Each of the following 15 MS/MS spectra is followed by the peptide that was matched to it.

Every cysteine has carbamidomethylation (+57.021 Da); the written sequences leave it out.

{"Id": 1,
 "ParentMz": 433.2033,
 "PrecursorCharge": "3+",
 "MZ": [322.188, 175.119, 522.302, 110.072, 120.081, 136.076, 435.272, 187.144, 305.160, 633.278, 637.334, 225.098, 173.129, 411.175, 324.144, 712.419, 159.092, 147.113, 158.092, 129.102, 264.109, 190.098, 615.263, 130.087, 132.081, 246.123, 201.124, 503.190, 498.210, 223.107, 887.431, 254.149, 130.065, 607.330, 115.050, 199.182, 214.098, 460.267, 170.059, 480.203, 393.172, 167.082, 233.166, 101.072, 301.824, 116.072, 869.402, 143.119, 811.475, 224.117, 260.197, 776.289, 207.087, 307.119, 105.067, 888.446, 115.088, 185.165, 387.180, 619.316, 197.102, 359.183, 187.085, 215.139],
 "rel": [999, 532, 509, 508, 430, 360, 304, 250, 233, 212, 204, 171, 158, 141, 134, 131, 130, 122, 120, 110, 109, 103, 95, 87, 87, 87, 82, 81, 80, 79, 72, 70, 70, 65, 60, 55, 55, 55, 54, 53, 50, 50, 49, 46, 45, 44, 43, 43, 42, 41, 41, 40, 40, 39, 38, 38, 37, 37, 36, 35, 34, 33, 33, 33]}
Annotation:
m/z 322.188: y2
m/z 175.119: y1
m/z 522.302: y4
m/z 110.072: H immonium
m/z 120.081: F immonium
m/z 136.076: Y immonium
m/z 435.272: y3
m/z 305.160: y2-NH3
m/z 637.334: y5
m/z 225.098: internal HS
m/z 173.129: internal SL-CO
m/z 411.175: b3
m/z 324.144: internal WH
m/z 159.092: W immonium
m/z 158.092: y1-NH3
m/z 246.123: a2
m/z 201.124: internal SL
m/z 503.190: internal HSYD
m/z 498.210: b4
m/z 887.431: y7
m/z 480.203: b4-H2O
m/z 393.172: b3-H2O
m/z 869.402: y7-H2O
m/z 776.289: b6
m/z 207.087: internal HS-H2O
m/z 619.316: y5-H2O
m/z 197.102: internal HS-CO
Ranked matches:
- SWHSYDSLFR, fairly confident
Elemental formula: C60H80N16O17
Bond coverage: 7 of 9
Neutral mass: 1296.588 Da

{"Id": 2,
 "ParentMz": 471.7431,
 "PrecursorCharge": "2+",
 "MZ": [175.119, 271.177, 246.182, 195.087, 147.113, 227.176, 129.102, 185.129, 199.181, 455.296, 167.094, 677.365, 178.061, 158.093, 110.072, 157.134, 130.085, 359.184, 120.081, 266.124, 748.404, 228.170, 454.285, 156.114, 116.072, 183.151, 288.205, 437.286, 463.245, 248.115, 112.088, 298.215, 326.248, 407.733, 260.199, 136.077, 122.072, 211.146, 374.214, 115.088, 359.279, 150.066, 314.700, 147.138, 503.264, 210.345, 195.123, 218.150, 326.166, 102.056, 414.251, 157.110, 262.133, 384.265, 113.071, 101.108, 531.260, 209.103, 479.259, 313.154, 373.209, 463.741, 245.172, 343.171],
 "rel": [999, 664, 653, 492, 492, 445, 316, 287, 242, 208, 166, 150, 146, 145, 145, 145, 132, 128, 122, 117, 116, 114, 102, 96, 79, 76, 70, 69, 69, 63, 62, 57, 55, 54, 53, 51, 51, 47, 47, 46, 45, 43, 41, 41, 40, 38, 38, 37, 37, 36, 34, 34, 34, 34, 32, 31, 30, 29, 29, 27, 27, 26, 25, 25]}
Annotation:
m/z 195.087: b2
m/z 147.113: y1
m/z 129.102: y1-H2O
m/z 167.094: a2
m/z 677.365: y6
m/z 110.072: H immonium
m/z 130.085: y1-NH3
m/z 120.081: F immonium
m/z 266.124: b3
m/z 748.404: y7
m/z 248.115: b3-H2O
m/z 218.150: y2
m/z 101.108: K immonium
m/z 479.259: y4
Ranked matches:
- GHAPTNFAK, fairly confident
Elemental formula: C42H63N13O12
Bond coverage: 5 of 8
Protein match: LARGE xylosyl- and glucuronyltransferase 1 (Large1, A0A0G2K618)
Organism: Rattus norvegicus
Neutral mass: 941.472 Da

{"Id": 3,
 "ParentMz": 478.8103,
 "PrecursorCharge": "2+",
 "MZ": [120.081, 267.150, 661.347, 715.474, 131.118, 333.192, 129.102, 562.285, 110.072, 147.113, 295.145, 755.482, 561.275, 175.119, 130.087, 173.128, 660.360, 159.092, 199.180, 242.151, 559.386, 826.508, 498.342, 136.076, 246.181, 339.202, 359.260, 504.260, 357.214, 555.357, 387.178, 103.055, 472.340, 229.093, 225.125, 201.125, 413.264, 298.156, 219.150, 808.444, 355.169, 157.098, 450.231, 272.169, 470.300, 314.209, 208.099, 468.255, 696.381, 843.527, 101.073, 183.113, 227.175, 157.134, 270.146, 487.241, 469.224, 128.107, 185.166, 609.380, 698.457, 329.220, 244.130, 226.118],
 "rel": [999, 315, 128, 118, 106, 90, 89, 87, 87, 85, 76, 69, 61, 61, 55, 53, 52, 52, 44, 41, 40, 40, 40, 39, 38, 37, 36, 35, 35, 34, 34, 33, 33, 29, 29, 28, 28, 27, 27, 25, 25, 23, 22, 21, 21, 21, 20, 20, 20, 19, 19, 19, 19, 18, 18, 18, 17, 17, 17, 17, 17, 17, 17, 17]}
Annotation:
m/z 715.474: y7
m/z 129.102: y1-H2O
m/z 147.113: y1
m/z 130.087: y1-NH3
m/z 242.151: b2
m/z 559.386: y5
m/z 826.508: y8-NH3
m/z 246.181: y2
m/z 359.260: y3
m/z 472.340: y4
m/z 225.125: b2-NH3
m/z 413.264: y8-H2O++
m/z 470.300: parent-NH3++
m/z 468.255: b5-NH3
m/z 843.527: y8
m/z 698.457: y7-NH3
Ranked matches:
- IQGVSLLVK, confident
Elemental formula: C44H81N11O12
Bond coverage: 7 of 8
Protein match: RCG43676, isoform CRA_a (Rpl7l1, A6JIL8)
Organism: Rattus norvegicus
Neutral mass: 955.606 Da

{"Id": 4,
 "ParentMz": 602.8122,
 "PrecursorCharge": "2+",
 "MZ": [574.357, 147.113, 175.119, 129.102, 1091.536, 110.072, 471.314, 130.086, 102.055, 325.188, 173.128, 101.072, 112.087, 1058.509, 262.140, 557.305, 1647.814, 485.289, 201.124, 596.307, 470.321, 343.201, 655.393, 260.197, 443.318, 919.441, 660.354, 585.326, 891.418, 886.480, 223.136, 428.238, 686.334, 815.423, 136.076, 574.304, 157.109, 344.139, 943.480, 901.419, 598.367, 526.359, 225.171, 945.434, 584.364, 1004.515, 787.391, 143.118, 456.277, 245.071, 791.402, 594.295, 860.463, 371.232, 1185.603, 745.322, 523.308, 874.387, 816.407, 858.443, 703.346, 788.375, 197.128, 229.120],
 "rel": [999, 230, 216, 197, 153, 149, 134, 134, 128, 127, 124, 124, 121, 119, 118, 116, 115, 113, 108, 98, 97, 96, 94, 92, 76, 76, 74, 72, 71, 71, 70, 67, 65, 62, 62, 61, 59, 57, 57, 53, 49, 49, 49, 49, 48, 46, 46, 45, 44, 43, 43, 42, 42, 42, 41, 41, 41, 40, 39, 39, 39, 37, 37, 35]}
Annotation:
m/z 147.113: y1
m/z 129.102: y1-H2O
m/z 1091.536: y9
m/z 130.086: y1-NH3
m/z 102.055: E immonium
m/z 173.128: a2
m/z 101.072: Q immonium
m/z 112.087: R-NH3 immonium
m/z 1058.509: b9
m/z 262.140: y2
m/z 201.124: b2
m/z 891.418: y7
m/z 815.423: b7
m/z 943.480: b8
m/z 594.295: parent-NH3++
m/z 874.387: y7-NH3
Ranked matches:
- LSISREEQDK, confident
Elemental formula: C49H85N15O20
Bond coverage: 6 of 9
Protein match: Acetyl-CoA acetyltransferase, mitochondrial (Acat1, P17764)
Organism: Rattus norvegicus
Neutral mass: 1203.610 Da

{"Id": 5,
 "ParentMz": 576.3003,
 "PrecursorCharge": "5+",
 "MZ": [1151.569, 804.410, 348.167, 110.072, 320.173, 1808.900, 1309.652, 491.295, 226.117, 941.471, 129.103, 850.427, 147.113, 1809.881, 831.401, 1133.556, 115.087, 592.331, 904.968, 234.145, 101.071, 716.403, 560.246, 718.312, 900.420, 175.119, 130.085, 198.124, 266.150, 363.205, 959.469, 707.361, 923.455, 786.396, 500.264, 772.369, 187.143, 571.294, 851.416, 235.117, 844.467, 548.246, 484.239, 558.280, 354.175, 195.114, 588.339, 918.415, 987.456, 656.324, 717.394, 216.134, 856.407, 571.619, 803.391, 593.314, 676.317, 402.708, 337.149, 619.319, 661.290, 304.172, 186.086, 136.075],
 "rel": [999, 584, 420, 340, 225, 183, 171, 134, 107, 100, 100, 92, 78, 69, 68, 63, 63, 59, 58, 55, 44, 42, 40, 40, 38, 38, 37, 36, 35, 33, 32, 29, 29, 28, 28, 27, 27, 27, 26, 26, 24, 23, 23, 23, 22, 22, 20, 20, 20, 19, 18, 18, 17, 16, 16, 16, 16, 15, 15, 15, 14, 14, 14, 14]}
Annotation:
m/z 110.072: H immonium
m/z 1808.900: y16
m/z 1309.652: y11
m/z 491.295: b5
m/z 850.427: y7
m/z 904.968: y16++
m/z 101.071: Q immonium
m/z 716.403: b7
m/z 175.119: y1
m/z 266.150: internal PPA
m/z 363.205: internal PPPA
m/z 500.264: internal PPAPH
m/z 571.294: y15+++
m/z 844.467: b8
m/z 558.280: y9++
m/z 354.175: internal PQQ
m/z 588.339: b6
m/z 676.317: internal PQNQAH
m/z 619.319: internal PPAPQQ
Ranked matches:
- KPPPAPQQPQPPAPHPPQHPQNQAHR, fairly confident
Elemental formula: C128H193N43O34
Bond coverage: 10 of 25
Protein match: Cytoskeleton-associated protein 4 (Ckap4, D3ZH41)
Organism: Rattus norvegicus
Neutral mass: 2876.465 Da

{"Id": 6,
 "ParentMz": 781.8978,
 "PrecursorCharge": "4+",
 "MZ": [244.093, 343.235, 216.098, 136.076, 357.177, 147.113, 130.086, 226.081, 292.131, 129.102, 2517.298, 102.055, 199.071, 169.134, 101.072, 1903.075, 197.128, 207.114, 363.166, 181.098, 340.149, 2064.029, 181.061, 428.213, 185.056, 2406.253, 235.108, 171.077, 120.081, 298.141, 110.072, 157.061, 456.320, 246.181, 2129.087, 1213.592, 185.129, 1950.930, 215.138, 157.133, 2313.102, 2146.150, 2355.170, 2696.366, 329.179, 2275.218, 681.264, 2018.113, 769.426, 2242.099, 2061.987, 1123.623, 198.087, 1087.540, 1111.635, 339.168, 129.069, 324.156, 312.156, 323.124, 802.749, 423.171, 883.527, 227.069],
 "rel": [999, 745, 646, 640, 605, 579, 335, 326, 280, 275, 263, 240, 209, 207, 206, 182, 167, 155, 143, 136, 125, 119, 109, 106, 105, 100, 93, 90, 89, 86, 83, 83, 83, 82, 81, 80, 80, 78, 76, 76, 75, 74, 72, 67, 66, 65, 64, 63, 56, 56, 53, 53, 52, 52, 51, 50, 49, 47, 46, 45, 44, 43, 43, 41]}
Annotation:
m/z 244.093: b2
m/z 343.235: y3
m/z 216.098: a2
m/z 136.076: Y immonium
m/z 357.177: b3
m/z 147.113: y1
m/z 130.086: y1-NH3
m/z 226.081: b2-H2O
m/z 292.131: internal YQ
m/z 129.102: y1-H2O
m/z 2517.298: y21-NH3
m/z 102.055: E immonium
m/z 169.134: internal PV-CO
m/z 101.072: Q immonium
m/z 1903.075: y16
m/z 197.128: internal PV
m/z 207.114: internal AY-CO
m/z 363.166: internal AYQ
m/z 340.149: b3-NH3
m/z 428.213: b4
m/z 2406.253: y20
m/z 235.108: internal AY
m/z 110.072: H immonium
m/z 456.320: y4
m/z 246.181: y2
m/z 185.129: internal LA
m/z 157.133: internal LA-CO
m/z 2146.150: y18
m/z 329.179: a3
m/z 2275.218: y19
m/z 2018.113: y17
m/z 1111.635: y9
m/z 339.168: b3-H2O
m/z 802.749: y20+++
m/z 423.171: internal YQM
m/z 883.527: y15++
m/z 227.069: b2-NH3
Ranked matches:
- NELAYQMEQDHNLQSVLQERELLPVK, confident
Elemental formula: C135H218N38O45S
Bond coverage: 14 of 25
Protein match: ATP-dependent RNA helicase A (Dhx9, A0A8I6ABZ7)
Organism: Rattus norvegicus
Neutral mass: 3123.562 Da

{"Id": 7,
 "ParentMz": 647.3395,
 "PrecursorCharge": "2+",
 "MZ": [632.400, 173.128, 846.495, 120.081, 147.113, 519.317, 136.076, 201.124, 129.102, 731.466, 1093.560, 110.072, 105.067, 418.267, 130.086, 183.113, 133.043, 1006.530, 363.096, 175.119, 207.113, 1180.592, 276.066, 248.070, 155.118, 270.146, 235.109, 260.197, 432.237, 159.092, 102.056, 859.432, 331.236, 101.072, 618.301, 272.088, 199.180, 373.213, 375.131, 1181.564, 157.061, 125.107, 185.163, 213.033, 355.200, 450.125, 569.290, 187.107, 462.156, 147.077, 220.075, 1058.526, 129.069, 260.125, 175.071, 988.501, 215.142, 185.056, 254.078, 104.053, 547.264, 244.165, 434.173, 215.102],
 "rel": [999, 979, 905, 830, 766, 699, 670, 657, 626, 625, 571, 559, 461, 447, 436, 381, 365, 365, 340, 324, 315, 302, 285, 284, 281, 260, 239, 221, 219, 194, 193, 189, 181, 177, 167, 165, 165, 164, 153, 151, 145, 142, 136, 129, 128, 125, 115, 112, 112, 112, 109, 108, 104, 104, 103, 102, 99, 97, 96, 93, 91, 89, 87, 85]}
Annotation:
m/z 632.400: y6
m/z 173.128: a2
m/z 846.495: y8
m/z 147.113: y1
m/z 519.317: y5
m/z 201.124: b2
m/z 129.102: y1-H2O
m/z 731.466: y7
m/z 1093.560: y10
m/z 418.267: y4
m/z 130.086: y1-NH3
m/z 183.113: b2-H2O
m/z 133.043: C(cam) immonium
m/z 1006.530: y9
m/z 363.096: internal SCD
m/z 1180.592: y11
m/z 276.066: internal CD
m/z 248.070: internal SC
m/z 270.146: b3-H2O
m/z 260.197: y2
m/z 331.236: y3
m/z 157.061: internal SS-H2O
m/z 187.107: internal DV-CO
m/z 147.077: internal SS-CO
m/z 220.075: internal SC-CO
m/z 260.125: internal TSA
m/z 175.071: internal SS
m/z 215.102: internal DV
Ranked matches:
- LSSCDVLTSAIK, confident
Elemental formula: C54H96N14O20S
Bond coverage: 11 of 11
Neutral mass: 1292.664 Da

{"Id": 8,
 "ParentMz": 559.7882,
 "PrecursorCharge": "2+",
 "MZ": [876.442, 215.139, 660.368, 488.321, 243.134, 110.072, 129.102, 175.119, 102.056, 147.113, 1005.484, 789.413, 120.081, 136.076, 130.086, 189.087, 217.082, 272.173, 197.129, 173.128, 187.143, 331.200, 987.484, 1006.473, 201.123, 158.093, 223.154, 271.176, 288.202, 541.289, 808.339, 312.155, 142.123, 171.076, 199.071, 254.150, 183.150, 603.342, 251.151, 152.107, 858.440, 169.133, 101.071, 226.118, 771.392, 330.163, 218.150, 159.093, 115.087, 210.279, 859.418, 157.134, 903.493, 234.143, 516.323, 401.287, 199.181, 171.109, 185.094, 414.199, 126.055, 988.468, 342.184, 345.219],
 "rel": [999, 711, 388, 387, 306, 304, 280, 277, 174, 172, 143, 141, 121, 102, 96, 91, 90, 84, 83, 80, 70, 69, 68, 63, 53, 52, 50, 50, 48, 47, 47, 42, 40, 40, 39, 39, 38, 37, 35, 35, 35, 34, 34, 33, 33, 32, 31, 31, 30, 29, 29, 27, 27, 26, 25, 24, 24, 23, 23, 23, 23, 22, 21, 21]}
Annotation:
m/z 876.442: y8
m/z 215.139: a2
m/z 660.368: y6
m/z 488.321: y4
m/z 243.134: b2
m/z 175.119: y1
m/z 102.056: E immonium
m/z 1005.484: y9
m/z 789.413: y7
m/z 189.087: internal ES-CO
m/z 217.082: internal ES
m/z 173.128: internal SL-CO
m/z 201.123: internal SL
m/z 158.093: y1-NH3
m/z 271.176: y2-NH3
m/z 288.202: y2
m/z 312.155: b3-H2O
m/z 199.071: internal ES-H2O
m/z 603.342: y5
m/z 858.440: y8-H2O
m/z 771.392: y7-H2O
m/z 330.163: b3
m/z 859.418: y8-NH3
m/z 401.287: y3
Ranked matches:
- LESEGDSLLR, confident
Elemental formula: C46H79N13O19
Bond coverage: 9 of 9
Protein match: Protein transport protein Sec31A (Sec31a, Q9Z2Q1)
Organism: Rattus norvegicus
Neutral mass: 1117.562 Da

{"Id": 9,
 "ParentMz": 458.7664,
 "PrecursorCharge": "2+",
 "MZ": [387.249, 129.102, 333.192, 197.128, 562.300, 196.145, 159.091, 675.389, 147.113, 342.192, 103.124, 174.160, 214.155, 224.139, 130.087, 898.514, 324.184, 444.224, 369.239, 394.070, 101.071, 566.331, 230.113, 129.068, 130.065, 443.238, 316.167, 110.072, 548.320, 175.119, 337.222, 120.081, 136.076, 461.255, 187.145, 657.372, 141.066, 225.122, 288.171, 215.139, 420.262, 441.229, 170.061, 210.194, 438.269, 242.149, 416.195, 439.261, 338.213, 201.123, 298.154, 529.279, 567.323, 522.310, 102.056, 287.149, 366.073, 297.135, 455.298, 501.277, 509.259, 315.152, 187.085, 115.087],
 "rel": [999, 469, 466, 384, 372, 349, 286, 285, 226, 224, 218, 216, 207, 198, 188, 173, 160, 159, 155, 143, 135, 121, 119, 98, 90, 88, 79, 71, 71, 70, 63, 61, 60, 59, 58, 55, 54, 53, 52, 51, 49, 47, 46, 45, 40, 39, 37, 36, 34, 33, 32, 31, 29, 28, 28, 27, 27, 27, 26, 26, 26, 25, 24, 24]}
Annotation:
m/z 129.102: y1-H2O
m/z 333.192: y2
m/z 562.300: y4
m/z 159.091: W immonium
m/z 675.389: y5
m/z 147.113: y1
m/z 214.155: a2
m/z 224.139: b2-H2O
m/z 130.087: y1-NH3
m/z 444.224: y3-NH3
m/z 101.071: a1
m/z 566.331: b5-H2O
m/z 443.238: y3-H2O
m/z 316.167: y2-NH3
m/z 337.222: b3-H2O
m/z 461.255: y3
m/z 657.372: y5-H2O
m/z 225.122: b2-NH3
m/z 438.269: b4-H2O
m/z 242.149: b2
m/z 416.195: internal TQW
m/z 439.261: b4-NH3
m/z 338.213: b3-NH3
m/z 529.279: internal LTQW
m/z 567.323: b5-NH3
Ranked matches:
- QLLTQWK, confident
Elemental formula: C43H69N11O11
Bond coverage: 5 of 6
Neutral mass: 915.518 Da

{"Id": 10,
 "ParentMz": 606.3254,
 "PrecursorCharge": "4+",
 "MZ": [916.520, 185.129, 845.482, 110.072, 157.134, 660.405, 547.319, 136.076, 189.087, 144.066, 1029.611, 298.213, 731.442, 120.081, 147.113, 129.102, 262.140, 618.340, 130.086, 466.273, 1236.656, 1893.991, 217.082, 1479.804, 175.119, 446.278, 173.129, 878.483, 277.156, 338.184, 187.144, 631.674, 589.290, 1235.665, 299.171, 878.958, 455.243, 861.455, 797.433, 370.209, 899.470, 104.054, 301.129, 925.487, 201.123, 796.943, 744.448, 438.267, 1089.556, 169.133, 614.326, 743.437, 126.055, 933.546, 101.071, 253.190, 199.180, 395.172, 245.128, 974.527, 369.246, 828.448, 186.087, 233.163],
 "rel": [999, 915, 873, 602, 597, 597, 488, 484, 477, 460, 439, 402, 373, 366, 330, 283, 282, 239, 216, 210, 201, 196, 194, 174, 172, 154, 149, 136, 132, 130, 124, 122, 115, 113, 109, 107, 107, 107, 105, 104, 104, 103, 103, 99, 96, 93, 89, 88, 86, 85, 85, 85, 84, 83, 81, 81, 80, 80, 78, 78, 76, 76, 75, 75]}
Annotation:
m/z 110.072: H immonium
m/z 136.076: Y immonium
m/z 189.087: a2
m/z 147.113: y1
m/z 129.102: y1-H2O
m/z 262.140: y2
m/z 618.340: y10++
m/z 130.086: y1-NH3
m/z 217.082: b2
m/z 1479.804: y12
m/z 878.483: y14++
m/z 338.184: internal SIH
m/z 631.674: y15+++
m/z 1235.665: y10
m/z 104.054: M immonium
m/z 925.487: b8-H2O
m/z 796.943: y13++
Ranked matches:
- DTLSIHYLMLPHVREELIDK, fairly confident
Elemental formula: C109H176N28O32S
Bond coverage: 8 of 19
Protein match: Isoleucine--tRNA ligase, cytoplasmic (Iars1, F1LS86)
Organism: Rattus norvegicus
Neutral mass: 2421.272 Da

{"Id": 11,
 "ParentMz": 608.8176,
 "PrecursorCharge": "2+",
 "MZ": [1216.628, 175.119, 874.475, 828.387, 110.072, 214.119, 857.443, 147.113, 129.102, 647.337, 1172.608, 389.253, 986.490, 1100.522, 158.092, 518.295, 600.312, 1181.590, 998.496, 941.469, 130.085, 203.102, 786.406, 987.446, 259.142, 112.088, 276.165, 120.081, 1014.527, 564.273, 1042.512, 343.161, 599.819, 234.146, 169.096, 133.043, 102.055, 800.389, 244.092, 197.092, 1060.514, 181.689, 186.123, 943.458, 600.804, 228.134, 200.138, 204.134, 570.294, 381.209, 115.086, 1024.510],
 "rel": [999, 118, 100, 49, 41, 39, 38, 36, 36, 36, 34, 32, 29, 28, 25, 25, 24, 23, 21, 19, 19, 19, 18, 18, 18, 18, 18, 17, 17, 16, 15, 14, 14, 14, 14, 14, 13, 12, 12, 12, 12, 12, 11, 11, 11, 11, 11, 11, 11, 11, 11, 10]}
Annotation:
m/z 1216.628: parent
m/z 175.119: y1
m/z 874.475: y7
m/z 828.387: b7
m/z 214.119: b2
m/z 857.443: y7-NH3
m/z 647.337: y5
m/z 389.253: y3
m/z 986.490: y8-NH3
m/z 1100.522: y9-NH3
m/z 158.092: y1-NH3
m/z 518.295: y4
m/z 600.312: parent-NH3++
m/z 941.469: b8
m/z 786.406: y6-NH3
m/z 259.142: y2-NH3
m/z 112.088: R-NH3 immonium
m/z 276.165: y2
m/z 1014.527: a9
m/z 1042.512: b9
m/z 343.161: b3
m/z 599.819: parent-H2O++
m/z 102.055: E immonium
m/z 800.389: a7
m/z 197.092: b2-NH3
m/z 186.123: a2
m/z 570.294: b5
m/z 1024.510: b9-H2O
Ranked matches:
- VNEAREELTR, confident
Elemental formula: C49H85N17O19
Bond coverage: 7 of 9
Protein match: ADP-ribosylation factor 2 (Arf2, P84082)
Organism: Rattus norvegicus
Neutral mass: 1215.621 Da

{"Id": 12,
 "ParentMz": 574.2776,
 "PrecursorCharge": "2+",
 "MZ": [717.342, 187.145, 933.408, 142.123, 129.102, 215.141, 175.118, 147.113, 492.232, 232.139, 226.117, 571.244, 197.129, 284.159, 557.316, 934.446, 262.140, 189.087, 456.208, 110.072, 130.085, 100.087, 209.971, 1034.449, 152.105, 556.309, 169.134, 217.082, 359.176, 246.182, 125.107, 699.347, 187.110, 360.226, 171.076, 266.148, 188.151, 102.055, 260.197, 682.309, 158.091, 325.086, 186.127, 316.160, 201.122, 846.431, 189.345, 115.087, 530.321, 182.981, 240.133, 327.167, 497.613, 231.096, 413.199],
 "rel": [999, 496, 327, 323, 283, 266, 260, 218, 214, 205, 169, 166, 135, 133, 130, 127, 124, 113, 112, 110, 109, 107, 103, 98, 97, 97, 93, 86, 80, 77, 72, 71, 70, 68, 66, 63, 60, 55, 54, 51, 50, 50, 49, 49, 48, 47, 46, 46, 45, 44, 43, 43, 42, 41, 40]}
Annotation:
m/z 717.342: y6
m/z 187.145: a2
m/z 933.408: y8
m/z 129.102: y1-H2O
m/z 215.141: b2
m/z 147.113: y1
m/z 492.232: y4
m/z 226.117: internal PQ
m/z 197.129: b2-H2O
m/z 284.159: b3-H2O
m/z 262.140: y2
m/z 189.087: internal TS
m/z 456.208: internal EPQT
m/z 130.085: y1-NH3
m/z 217.082: internal SE
m/z 359.176: y6++
m/z 171.076: internal TS-H2O
m/z 102.055: E immonium
m/z 327.167: internal PQT
m/z 231.096: internal TE
m/z 413.199: b4-H2O
Ranked matches:
- LTSEPQTEDK, confident
Elemental formula: C47H78N12O21
Bond coverage: 5 of 9
Protein match: Ataxin-10 (Atxn10, Q9ER24)
Organism: Rattus norvegicus
Neutral mass: 1146.541 Da

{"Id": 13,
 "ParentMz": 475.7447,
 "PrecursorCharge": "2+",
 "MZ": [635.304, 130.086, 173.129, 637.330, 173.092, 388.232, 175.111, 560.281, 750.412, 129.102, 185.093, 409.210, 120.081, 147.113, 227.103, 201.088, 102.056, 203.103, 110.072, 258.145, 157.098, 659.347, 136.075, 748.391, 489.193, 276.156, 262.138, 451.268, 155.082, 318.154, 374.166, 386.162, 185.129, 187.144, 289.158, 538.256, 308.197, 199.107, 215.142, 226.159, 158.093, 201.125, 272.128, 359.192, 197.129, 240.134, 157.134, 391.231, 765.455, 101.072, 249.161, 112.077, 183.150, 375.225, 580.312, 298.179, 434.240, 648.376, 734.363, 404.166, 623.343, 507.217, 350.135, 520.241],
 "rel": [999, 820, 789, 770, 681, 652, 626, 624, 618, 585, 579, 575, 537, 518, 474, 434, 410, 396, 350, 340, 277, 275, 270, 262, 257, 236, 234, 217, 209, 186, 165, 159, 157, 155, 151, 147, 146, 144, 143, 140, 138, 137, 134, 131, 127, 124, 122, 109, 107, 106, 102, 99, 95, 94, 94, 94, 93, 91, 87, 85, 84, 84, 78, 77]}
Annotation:
m/z 635.304: y5
m/z 130.086: y1-NH3
m/z 175.111: a2
m/z 129.102: y1-H2O
m/z 185.093: b2-H2O
m/z 409.210: y3
m/z 120.081: F immonium
m/z 147.113: y1
m/z 102.056: E immonium
m/z 203.103: b2
m/z 748.391: y6
m/z 262.138: y2
m/z 318.154: y5++
m/z 538.256: y4
m/z 298.179: b3-H2O
m/z 520.241: y4-H2O
Ranked matches:
- TTLPEFDK, confident
Elemental formula: C43H67N9O15
Bond coverage: 6 of 7
Neutral mass: 949.475 Da

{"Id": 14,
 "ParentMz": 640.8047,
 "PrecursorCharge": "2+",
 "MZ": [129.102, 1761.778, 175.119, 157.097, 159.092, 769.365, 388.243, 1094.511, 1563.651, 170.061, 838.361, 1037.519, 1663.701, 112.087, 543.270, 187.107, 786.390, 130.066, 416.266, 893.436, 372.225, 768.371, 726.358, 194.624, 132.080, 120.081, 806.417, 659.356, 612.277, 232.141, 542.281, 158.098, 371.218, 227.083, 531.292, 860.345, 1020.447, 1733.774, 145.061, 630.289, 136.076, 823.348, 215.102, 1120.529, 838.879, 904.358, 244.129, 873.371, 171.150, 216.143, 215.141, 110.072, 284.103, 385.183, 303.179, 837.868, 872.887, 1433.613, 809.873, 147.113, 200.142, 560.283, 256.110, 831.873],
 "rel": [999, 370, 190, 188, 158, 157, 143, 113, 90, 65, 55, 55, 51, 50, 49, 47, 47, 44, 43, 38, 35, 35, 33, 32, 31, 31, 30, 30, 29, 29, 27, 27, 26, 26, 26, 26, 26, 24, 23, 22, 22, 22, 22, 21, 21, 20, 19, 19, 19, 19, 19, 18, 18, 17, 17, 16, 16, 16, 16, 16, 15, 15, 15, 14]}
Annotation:
m/z 175.119: y1
m/z 159.092: W immonium
m/z 1094.511: y10
m/z 1037.519: y9
m/z 112.087: R-NH3 immonium
m/z 416.266: y3
m/z 893.436: y7
m/z 120.081: F immonium
m/z 806.417: y6
m/z 659.356: y5
m/z 531.292: y4
m/z 303.179: y2
Ranked matches:
- WGGSSFQDIQR, confident
Elemental formula: C56H81N17O18
Bond coverage: 9 of 10
Protein match: Leucine-rich glioma-inactivated protein 1 (Lgi1, Q8K4Y5)
Organism: Rattus norvegicus
Neutral mass: 1279.595 Da

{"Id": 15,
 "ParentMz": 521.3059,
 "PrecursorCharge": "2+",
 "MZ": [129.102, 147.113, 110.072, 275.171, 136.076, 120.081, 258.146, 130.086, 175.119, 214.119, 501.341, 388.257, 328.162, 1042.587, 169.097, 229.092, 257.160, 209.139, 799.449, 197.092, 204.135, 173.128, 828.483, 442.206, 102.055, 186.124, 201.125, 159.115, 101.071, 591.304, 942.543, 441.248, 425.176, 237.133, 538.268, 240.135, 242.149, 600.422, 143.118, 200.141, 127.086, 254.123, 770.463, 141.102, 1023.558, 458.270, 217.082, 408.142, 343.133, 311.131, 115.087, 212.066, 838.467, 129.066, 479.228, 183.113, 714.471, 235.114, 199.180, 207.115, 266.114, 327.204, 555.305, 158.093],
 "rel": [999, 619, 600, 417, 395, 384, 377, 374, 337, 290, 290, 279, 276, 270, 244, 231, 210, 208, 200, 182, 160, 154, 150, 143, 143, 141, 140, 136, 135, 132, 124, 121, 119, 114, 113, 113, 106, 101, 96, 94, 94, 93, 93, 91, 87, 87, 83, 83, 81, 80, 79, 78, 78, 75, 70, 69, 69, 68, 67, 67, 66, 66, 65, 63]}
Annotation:
m/z 129.102: y1-H2O
m/z 147.113: y1
m/z 275.171: y2
m/z 258.146: y2-NH3
m/z 130.086: y1-NH3
m/z 214.119: b2
m/z 501.341: y4
m/z 388.257: y3
m/z 328.162: b3
m/z 257.160: y2-H2O
m/z 197.092: b2-NH3
m/z 828.483: y7
m/z 442.206: b4
m/z 186.124: a2
m/z 101.071: Q immonium
m/z 942.543: y8
m/z 441.248: internal NNVL
m/z 425.176: b4-NH3
m/z 311.131: b3-NH3
m/z 327.204: internal NVL
Ranked matches:
- VNNNVLIQK, confident
Elemental formula: C45H80N14O14
Bond coverage: 8 of 8
Protein match: Lysophospholipase D GDPD1 (Gdpd1, Q0VGK4)
Organism: Rattus norvegicus
Neutral mass: 1040.597 Da

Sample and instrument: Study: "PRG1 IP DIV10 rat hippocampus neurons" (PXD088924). The sample was taken from Rattus norvegicus. Digestion protease: trypsin. The peptides were measured on Q Exactive HF-X. Processing: isotope clusters collapsed and converted to charge 1; other peaks left as measured.